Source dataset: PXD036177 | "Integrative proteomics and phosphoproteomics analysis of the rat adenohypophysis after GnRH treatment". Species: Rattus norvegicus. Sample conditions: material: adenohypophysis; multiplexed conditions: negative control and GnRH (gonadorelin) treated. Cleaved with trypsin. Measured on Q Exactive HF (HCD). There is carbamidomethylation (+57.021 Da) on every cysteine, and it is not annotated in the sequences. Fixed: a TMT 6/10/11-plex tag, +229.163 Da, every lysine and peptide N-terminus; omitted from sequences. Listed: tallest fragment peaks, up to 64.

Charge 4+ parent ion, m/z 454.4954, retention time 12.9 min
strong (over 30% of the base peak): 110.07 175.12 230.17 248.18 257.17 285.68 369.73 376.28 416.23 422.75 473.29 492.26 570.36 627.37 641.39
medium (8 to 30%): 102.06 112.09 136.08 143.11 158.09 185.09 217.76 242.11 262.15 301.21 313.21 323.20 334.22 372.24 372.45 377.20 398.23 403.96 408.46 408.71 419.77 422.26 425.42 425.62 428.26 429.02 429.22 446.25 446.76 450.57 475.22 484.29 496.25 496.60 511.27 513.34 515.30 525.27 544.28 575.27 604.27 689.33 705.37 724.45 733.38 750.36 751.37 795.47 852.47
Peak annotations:
- 102.06: Imm-E
- 110.07: Imm-H
- 112.09: Imm-R-NH3
- 158.09: y1-NH3
- 175.12: y1
- 230.17: intact tag
- 323.20: b4+++
- 419.77: b3++
- 475.22: y4
- 484.29: b4++
- 604.27: y5
What it could be:
1. KNHEMLEGNER 0.90
Chemical formula: C70[13C]8H129N21[15N]2O24S
Calculated monoisotopic mass: 1813.9511 Da
Mass error: +0.8 ppm
Bond coverage: 5 of 10
Organism: Rattus norvegicus
Measured neutral mass: 1813.952 Da
Order not fixed by the main ion series: K1-H3, M5-L6, G8-E10